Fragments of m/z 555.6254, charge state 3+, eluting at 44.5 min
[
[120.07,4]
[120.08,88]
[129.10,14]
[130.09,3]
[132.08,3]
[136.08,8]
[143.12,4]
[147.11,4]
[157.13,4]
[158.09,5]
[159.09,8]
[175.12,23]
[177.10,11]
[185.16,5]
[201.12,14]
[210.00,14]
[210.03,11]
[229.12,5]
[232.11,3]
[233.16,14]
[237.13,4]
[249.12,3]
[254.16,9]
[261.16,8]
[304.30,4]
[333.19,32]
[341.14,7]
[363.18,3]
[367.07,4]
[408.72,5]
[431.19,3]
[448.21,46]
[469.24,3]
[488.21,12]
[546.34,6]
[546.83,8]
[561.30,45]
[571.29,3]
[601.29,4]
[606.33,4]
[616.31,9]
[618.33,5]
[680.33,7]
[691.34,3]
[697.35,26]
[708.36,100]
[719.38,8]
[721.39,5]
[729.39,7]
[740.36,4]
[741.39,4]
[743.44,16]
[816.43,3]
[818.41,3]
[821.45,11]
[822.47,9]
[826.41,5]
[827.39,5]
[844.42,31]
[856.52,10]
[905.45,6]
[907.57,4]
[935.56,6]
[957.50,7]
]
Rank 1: DLKPENFLFLDSAR (99%)
Modified residues: none | Molecular formula: C76H117N19O23 | Error: -1.6 ppm | Matched intensity: 65% | Bond coverage: 8 of 13 | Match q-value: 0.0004 | Organism: Toxoplasma gondii | Precursor neutral mass: 1663.854 Da | Order not fixed by the main ion series: D1-L2, K3-N6, S12-A13
Annotated peaks: [(120.08, "Imm-F"), (158.09, "y(1)-NH3"), (175.12, "y(1)"), (201.12, "a(2)"), (229.12, "b(2)"), (233.16, "int FL-CO"), (261.16, "int FL"), (333.19, "y(3)"), (341.14, "int PEN"), (431.19, "y(4)-NH3"), (448.21, "y(4)"), (469.24, "int KPEN"), (488.21, "int PENF"), (561.30, "y(5)"), (691.34, "y(6)-NH3"), (697.35, "b(6)"), (708.36, "y(6)"), (821.45, "y(7)"), (826.41, "b(7)-H2O"), (827.39, "b(7)-NH3"), (844.42, "b(7)"), (957.50, "b(8)")]

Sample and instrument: The biological material was derived from Toxoplasma gondii GT1. Conditions of this sample: material: tachyzoites. The protein sample was treated with trypsin for digestion. The instrument used was Q Exactive.